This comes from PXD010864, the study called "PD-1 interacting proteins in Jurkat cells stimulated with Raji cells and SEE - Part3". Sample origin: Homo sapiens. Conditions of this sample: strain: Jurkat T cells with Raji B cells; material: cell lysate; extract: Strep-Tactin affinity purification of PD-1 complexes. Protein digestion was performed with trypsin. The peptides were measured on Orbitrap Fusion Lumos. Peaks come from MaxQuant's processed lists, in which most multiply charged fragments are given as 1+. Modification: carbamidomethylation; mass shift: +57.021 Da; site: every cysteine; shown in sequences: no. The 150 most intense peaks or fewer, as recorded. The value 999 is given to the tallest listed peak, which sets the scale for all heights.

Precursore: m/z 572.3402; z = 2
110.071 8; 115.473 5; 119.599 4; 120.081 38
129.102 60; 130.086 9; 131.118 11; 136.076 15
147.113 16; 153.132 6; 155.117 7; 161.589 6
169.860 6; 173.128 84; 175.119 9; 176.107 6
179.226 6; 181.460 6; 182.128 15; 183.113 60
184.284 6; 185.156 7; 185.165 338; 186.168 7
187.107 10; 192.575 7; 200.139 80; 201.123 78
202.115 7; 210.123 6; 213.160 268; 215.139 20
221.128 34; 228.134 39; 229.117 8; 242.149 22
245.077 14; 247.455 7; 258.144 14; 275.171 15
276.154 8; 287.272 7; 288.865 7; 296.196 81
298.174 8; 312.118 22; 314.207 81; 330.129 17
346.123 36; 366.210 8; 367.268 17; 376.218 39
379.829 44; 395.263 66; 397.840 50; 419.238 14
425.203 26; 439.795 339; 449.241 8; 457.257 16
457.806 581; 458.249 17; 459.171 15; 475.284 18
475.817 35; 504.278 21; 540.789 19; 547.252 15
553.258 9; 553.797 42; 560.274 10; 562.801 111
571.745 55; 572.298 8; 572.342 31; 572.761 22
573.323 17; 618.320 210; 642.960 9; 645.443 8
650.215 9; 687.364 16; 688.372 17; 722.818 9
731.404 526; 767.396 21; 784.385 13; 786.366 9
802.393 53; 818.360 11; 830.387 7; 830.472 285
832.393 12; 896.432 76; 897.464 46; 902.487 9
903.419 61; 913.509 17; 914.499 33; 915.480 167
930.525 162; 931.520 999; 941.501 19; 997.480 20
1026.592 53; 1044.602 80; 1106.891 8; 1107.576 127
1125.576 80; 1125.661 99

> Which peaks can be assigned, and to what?
| m/z | ion |
|---|---|
| 147.113 | y1+ +K |
| 275.171 | y2+ +Q |
| 376.218 | y3+ +T |
| 504.278 | y4+ +Q |
| 618.320 | y5+ +N |
| 731.404 | y6+ +I |
| 366.210 | y6++ |
| 830.472 | y7+ +V |
| 931.520 | y8+ +T |
| 1044.602 | y9+ +L |
| 213.160 | b2+ +VL |
| 314.207 | b3+ +T |
| 129.102 | y1-H2O+ |
| 130.086 | y1-NH3+ |
| 258.144 | y2-NH3+ |
| 913.509 | y8-H2O+ |
| 914.499 | y8-NH3+ |
| 457.257 | y8-H2O++ |
| 1026.592 | y9-H2O+ |
| 296.196 | b3-H2O+ |
| 395.263 | b4-H2O+ |
| 185.165 | a2+ |
| 572.342 | parent++ |
| 173.128 | int. TV-CO |
| 183.113 | int. TV-H2O |
| 200.139 | int. IN-CO |
| 201.123 | int. TV |
| 215.139 | int. LT |
| 228.134 | int. IN |
| 186.168 | a2+ isotope |

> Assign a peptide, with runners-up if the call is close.
VLTVINQTQK, 0.99

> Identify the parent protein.
Large ribosomal subunit protein uL29 (RPL35, P42766), residues 57 to 66.

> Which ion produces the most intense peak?
mz=931.520; ion=y8+; description=the last 8 residues (TVINQTQK), charge 1+

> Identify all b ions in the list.
b2 and b3.